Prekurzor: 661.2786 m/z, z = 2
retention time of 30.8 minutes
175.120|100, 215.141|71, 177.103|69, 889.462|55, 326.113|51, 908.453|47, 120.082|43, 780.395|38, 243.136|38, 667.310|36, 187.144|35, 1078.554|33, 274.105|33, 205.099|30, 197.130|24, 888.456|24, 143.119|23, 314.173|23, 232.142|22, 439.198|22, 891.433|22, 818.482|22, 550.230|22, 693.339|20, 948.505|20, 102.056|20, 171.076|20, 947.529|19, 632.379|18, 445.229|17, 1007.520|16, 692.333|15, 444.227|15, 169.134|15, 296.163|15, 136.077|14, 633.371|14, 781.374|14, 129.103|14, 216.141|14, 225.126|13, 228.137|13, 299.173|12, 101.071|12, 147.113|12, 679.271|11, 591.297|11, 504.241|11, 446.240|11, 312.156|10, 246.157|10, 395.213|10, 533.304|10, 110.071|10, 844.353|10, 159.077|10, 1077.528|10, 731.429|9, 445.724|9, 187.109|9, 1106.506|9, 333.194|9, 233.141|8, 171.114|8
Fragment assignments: 175.120 [y1 +R], 326.113 [y2 +C[Trioxidation]], 439.198 [y3 +L], 844.353 [y6 +FEE], 205.099 [b2 +GF], 550.230 [y4-18], 679.271 [y5-18], 177.103 [a2], 274.105 [internal EGS], 102.056 [E immonium], 120.082 [F immonium]
Peptide matches:
* GFEGSFEELC[Trioxidation]R - 90%
Modifications: trioxidation on C10 | Calculated mass: 1320.5292 Da | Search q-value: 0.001 | Organism: Homo sapiens | Precursor neutral mass: 1320.543 Da | Stretches of unproven order: G1-F2, E3-S5, F6-E8

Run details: The biological material was derived from Homo sapiens. Protease for the digest: trypsin. Note that the data were acquired on Q Exactive HF with HCD fragmentation.